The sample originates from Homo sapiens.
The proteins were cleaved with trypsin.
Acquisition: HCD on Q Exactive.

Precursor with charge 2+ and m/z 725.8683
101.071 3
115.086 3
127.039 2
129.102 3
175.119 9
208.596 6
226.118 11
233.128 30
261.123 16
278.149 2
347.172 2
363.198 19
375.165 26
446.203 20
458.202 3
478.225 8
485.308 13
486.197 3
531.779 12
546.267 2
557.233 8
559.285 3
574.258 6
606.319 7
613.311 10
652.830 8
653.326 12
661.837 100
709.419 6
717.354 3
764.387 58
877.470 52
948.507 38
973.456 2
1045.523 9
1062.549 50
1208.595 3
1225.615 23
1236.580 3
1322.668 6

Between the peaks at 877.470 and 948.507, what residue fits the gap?
Taking the difference yields 71.037, in agreement with alanine (A), residue mass 71.037.

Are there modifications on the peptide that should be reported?
No, none to report.

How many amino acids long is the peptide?
14 amino acid residues.

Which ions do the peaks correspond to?
175.119 y1 +R, 363.198 y3 +ST, 478.225 y4 +D, 606.319 y5 +K, 764.387 y7 +TG, 877.470 y8 +L, 948.507 y9 +A, 1062.549 y10 +N, 531.779 y10++, 1225.615 y11 +Y, 613.311 y11++, 1322.668 y12 +P, 661.837 y12++, 226.118 b3 +GAP, 574.258 b6 +YNA, 1045.523 y10-NH3, 1208.595 y11-NH3, 652.830 y12-H2O++, 653.326 y12-NH3++, 486.197 b5-NH3, 557.233 b6-NH3, 101.071 a2, 546.267 a6, 717.354 parent-NH3++, 233.128 internal-PY-CO, 261.123 internal-PY, 375.165 internal-PYN, 446.203 internal-APYN, 559.285 internal-PYNAL

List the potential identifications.
* GAPYNALTGKDSTR (99%)